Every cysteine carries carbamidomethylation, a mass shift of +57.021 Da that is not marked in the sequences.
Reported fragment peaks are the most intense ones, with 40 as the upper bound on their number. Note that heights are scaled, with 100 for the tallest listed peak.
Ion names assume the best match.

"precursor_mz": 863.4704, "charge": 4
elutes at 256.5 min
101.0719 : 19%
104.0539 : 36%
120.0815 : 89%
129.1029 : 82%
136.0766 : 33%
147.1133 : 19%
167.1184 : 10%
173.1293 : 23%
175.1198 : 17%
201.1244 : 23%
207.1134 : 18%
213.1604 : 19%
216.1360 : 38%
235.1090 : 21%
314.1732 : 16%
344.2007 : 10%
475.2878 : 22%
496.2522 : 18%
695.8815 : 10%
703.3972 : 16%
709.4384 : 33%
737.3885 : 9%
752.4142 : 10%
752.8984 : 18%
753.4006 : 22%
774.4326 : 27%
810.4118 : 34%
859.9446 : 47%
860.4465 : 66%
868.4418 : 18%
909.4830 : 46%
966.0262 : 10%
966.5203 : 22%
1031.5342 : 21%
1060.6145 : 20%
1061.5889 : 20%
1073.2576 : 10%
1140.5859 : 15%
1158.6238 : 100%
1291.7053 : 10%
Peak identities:
147.1133 y1
475.2878 y4
703.3972 y6
774.4326 y7
1158.6238 y10
752.8984 y13^2
810.4118 y14^2
859.9446 y15^2
909.4830 y16^2
966.0262 y17^2
1031.5342 y18^2
235.1090 b2
129.1029 y1-18
207.1134 a2
173.1293 int SL-28
201.1244 int SL
213.1604 int LV
216.1360 int SK
314.1732 int VVD
344.2007 int LVM
101.0719 immonium Q
104.0539 immonium M
120.0815 immonium F
753.4006 y13^2 iso1
860.4465 y15^2 iso1
966.5203 y17^2 iso1
Matches:
* FSLDAVSLKDTLVMLVVDMSKPWTALDSLQK [0.90]
Modified residues: none | Chemical formula: C156H256N36O47S2 | Calculated mass: 3449.8190 Da | Precursor mass error: +9.7 ppm | Cleavages seen: 12 of 30 | Protein's organism: Homo sapiens | Neutral mass: 3449.852 Da | Order taken from the database: F1-S2, L3-V13, M19-K21, P22-T24, L26-D27, S28-Q30

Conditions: The sample was obtained from Homo sapiens. Recorded for this sample: material: cell line; strain: OVCA433. Proteolytic enzyme: trypsin. Fragmented using HCD.